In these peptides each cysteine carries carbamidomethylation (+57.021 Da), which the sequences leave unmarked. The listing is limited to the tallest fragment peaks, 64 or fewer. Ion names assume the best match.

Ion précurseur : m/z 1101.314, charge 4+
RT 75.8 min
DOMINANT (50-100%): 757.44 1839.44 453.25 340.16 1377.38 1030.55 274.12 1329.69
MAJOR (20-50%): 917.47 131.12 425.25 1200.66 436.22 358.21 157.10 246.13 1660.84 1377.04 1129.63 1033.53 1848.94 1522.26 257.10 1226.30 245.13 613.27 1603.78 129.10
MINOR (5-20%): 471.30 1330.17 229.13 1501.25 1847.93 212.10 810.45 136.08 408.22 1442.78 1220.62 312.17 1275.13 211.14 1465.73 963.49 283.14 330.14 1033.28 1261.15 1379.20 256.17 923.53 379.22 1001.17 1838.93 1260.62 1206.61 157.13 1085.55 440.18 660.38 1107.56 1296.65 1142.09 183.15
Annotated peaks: y1-H2O = 129.10; imm Y = 136.08; internal PGG = 212.10; a2 = 246.13; b2 = 274.12; internal PGGQ = 340.16; internal LPF = 358.21; y6(2+) = 379.22; internal PGGQL = 453.25; internal LPFL = 471.30; b6 = 613.27; y5 = 660.38; y6 = 757.44; y7 = 917.47; y8 = 1030.55; y9 = 1129.63; y10 = 1200.66; y31(3+) = 1226.30; y11 = 1329.69; y36(3+) = 1377.04; y36(3+) iso1 = 1377.38; y12 = 1442.78; y26(2+) = 1522.26; y27(2+) = 1603.78; y31(2+) = 1838.93; y15 = 1847.93; y15 iso1 = 1848.94
Assignment: LCPGGQLPFLLYGTEVHTDTNKIEEFLEAVLCPPRYPK, probability 0.90
Mods: only the fixed ones
Theoretical neutral mass: 4401.2178 Da
Bonds covered: 14 of 37
From protein: Chloride intracellular channel protein 1 (CLIC1, O00299)
Observed mass: 4401.227 Da
Order not fixed by the main ion series: L1-C2, P3-Q6, P8-L11, G13-I23, E24-F26, P34-K38

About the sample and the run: This sample is of Homo sapiens origin. Sample details: clinical group: histologically normal; time: adult; material: natural killer cells; extract: basic reversed-phase peptide fractionation; method: basic reversed-phase fractionation, LTQ Orbitrap Elite; fraction: 02. Digestion of the proteins employed trypsin. Spectra were acquired by HCD fragmentation.